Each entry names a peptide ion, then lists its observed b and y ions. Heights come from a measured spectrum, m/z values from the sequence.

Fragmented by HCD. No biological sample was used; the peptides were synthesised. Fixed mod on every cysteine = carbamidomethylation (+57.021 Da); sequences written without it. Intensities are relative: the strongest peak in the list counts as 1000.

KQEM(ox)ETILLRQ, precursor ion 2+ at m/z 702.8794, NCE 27
147.0764|354[y1] 257.1608|212[b2] 303.1775|356[y2] 386.2034|188[b3] 416.2616|290[y3] 529.3456|339[y4] 629.8448|1000[b10++] 638.8319|504[y10++] 642.4297|250[y5] 743.4774|322[y6]
872.5200|205[y7] 989.4972|99[b8] 1019.5554|284[y8] 1102.5813|120[b9] 1148.5980|671[y9] 1276.6566|248[y10]

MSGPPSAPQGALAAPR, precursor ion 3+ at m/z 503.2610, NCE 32
175.1190|227[y1] 219.0798|101[b2] 264.1686|31[y5++] 272.1717|163[y2] 276.1013|27[b3] 343.2088|590[y3] 373.1540|35[b4] 414.2459|1000[y4] 440.7536|410[y9++] 527.3300|686[y5]
598.3671|190[y6] 616.8409|66[y13++] 628.2759|234[b7] 655.3886|944[y7] 725.3287|32[b8] 783.4471|214[y8] 880.4999|225[y9] 981.4459|95[b11] 1135.6218|39[y12]

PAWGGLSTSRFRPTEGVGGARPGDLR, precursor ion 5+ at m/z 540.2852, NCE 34
169.0972|220[b2] 175.1190|80[y1] 279.1557|26[y5++] 288.2030|1000[y2] 352.1966|5[y11+++] 355.1765|18[b3] 412.1979|9[b4] 449.7463|7[y9++] 460.2514|10[y4] 461.2443|10[y14+++]
507.2618|9[b10++] 513.2780|7[y15+++] 527.7913|23[y11++] 557.3042|91[y5] 582.3035|17[b6] 592.3126|19[y12++] 614.3345|9[y17+++] 642.8364|17[y13++] 643.3452|21[y18+++] 691.3628|58[y14++]
706.0384|13[y20+++] 781.7474|35[y23+++]

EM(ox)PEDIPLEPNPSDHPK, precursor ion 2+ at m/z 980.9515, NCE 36
244.1656|280[y2] 277.0853|334[b2] 374.1380|25[b3] 381.2245|391[y3] 496.2514|75[y4] 503.1806|29[b4] 618.2076|72[b5] 680.3362|573[y6] 731.2916|71[b6] 794.3792|73[y7]
794.3861|73[y14++] 891.4319|808[y8] 1020.4745|79[y9] 1133.5586|89[y10] 1230.6113|1000[y11] 1343.6954|55[y12] 1458.7223|32[y13] 1684.8177|43[y15]

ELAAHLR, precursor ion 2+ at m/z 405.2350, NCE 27
175.1190|443[y1] 243.1339|174[b2] 248.6532|146[y4++] 284.1717|433[y5++] 288.2030|156[y2] 340.7137|181[y6++] 425.2619|528[y3] 496.2990|414[y4] 567.3362|1000[y5]

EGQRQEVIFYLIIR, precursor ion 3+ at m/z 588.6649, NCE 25
175.1190|128[y1] 288.2030|87[y2] 339.2209|66[y5++] 364.6697|89[b6++] 401.2871|406[y3] 412.7551|173[y6++] 414.2039|463[b7++] 469.2971|42[y7++] 470.7460|216[b8++] 514.3712|561[y4]
544.2802|151[b9++] 599.2896|50[b5] 625.8118|129[b10++] 677.4344|746[y5] 728.3322|229[b6] 824.5029|1000[y6] 827.4006|535[b7] 937.5870|514[y7] 940.4847|430[b8] 1087.5531|110[b9]
1250.6165|36[b10]

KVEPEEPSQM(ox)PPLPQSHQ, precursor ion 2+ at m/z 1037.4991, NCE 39
147.0764|130[y1] 228.1707|51[b2] 284.1353|417[y2] 357.2133|201[b3] 371.1674|332[y3] 499.2259|41[y4] 583.3086|53[b5] 596.2787|1000[y5] 709.3628|75[y6] 712.3512|115[b6]
806.4155|139[y7] 903.4683|756[y8] 1024.4945|39[b9] 1171.5299|26[b10] 1362.6471|23[y12]

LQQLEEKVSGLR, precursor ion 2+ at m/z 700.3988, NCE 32
175.1190|136[y1] 242.1499|748[b2] 345.2245|90[y3] 370.2085|389[b3] 432.2565|353[y4] 459.2562|19[y8++] 483.2926|65[b4] 515.7982|91[y9++] 531.3250|341[y5] 579.8275|306[y10++]
612.3351|26[b5] 643.8568|197[y11++] 659.4199|358[y6] 741.3777|30[b6] 788.4625|455[y7] 917.5051|771[y8] 968.5411|23[b8] 1030.5891|814[y9] 1158.6477|1000[y10]

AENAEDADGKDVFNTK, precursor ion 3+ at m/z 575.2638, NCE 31
147.1128|254[y1] 201.0870|453[b2] 248.1605|99[y2] 315.1299|175[b3] 362.2034|71[y3] 386.1670|43[b4] 454.7455|154[y8++] 509.2718|129[y4] 547.7775|163[y10++] 605.2910|281[y11++]
608.3402|67[y5] 669.8123|373[y12++] 705.3308|318[y13++] 723.3672|134[y6] 762.3522|1000[y14++] 826.8735|119[y15++] 908.4836|97[y8] 1023.5106|80[y9] 1209.5746|70[y11]

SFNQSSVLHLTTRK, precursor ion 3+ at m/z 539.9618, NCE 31
147.1128|265[y1] 235.1077|304[b2] 303.2139|29[y2] 349.1506|51[b3] 378.2298|81[y6++] 434.7718|59[y7++] 477.2092|26[b4] 505.3093|97[y4] 527.8220|210[y9++] 571.3380|597[y10++]
618.3933|204[y5] 635.3673|378[y11++] 658.3357|33[b12++] 692.3888|1000[y12++] 755.4523|259[y6] 863.4258|29[b8] 868.5363|107[y7] 1054.6367|45[y9] 1141.6688|68[y10]

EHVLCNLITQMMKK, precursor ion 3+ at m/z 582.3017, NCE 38
147.1128|1000[y1] 240.1343|146[b4++] 267.1088|486[b2] 275.2078|289[y2] 366.1772|560[b3] 406.2483|159[y3] 479.2613|334[b4] 537.2888|135[y4] 639.2919|277[b5] 665.3473|150[y5]
753.3348|551[b6] 766.3950|604[y6] 866.4189|222[b7] 879.4791|259[y7]

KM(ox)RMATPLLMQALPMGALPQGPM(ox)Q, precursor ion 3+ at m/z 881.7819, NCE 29
147.0764|915[y1] 294.1118|104[y2] 391.1646|487[y3] 448.1860|426[y4] 529.7961|202[b9++] 595.3163|117[b10++] 659.3456|239[b11++] 673.2974|1000[y6] 694.8642|598[b12++] 735.3640|228[b6]
751.4062|490[b13++] 857.4186|128[y8] 865.4528|139[b15++] 929.4821|208[b17++] 986.0242|260[b18++] 1058.5850|197[b9] 1098.5798|238[b20++] 1142.5333|310[y11] 1501.8052|230[b13]